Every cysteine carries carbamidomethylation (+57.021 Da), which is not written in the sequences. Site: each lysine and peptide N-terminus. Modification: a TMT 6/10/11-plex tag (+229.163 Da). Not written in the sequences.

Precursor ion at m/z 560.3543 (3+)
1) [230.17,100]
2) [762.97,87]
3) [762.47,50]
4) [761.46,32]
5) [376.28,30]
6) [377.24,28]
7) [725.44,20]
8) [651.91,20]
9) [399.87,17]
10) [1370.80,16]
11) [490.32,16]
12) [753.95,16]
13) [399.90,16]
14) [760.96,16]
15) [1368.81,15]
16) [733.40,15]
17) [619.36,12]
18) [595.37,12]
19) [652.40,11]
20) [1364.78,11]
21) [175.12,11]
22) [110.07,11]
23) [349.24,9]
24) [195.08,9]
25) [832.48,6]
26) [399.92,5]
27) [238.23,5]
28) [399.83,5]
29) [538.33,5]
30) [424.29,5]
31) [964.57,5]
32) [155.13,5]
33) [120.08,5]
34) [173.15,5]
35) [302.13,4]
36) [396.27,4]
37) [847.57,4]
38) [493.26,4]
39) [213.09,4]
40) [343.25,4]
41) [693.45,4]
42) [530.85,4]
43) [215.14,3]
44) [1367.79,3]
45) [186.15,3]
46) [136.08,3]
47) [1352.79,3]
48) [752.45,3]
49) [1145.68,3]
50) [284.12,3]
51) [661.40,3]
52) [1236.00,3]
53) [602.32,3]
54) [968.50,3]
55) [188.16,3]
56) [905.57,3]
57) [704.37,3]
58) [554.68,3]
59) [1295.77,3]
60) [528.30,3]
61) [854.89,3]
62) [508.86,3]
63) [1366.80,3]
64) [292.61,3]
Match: FLENVNKK (prob. 0.99)
PTMs: only the fixed ones | Formula: C69[13C]12H134N15[15N]3O19 | Calculated mass: 1678.0386 Da | Error: +1.5 ppm | Cleavages seen: 6 of 7 | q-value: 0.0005 | Neutral mass: 1678.041 Da | Stretches of unproven order: N6-K7
What each peak is: 230.17 cleaved tag, 376.28 y(1), 377.24 b(1), 651.91 y(7)(2+), 490.32 b(2), 733.40 b(4), 619.36 b(3), 595.37 y(6)(2+), 349.24 a(1), 832.48 b(5), 424.29 y(3)(2+), 120.08 imm(F), 847.57 y(3), 530.85 y(5)(2+), 554.68 precursor-NH3(3+)

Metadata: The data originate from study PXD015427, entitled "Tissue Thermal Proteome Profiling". The analysed material came from Rattus norvegicus. Protease for the digest: trypsin. Recorded with HCD fragmentation (instrument: Q Exactive).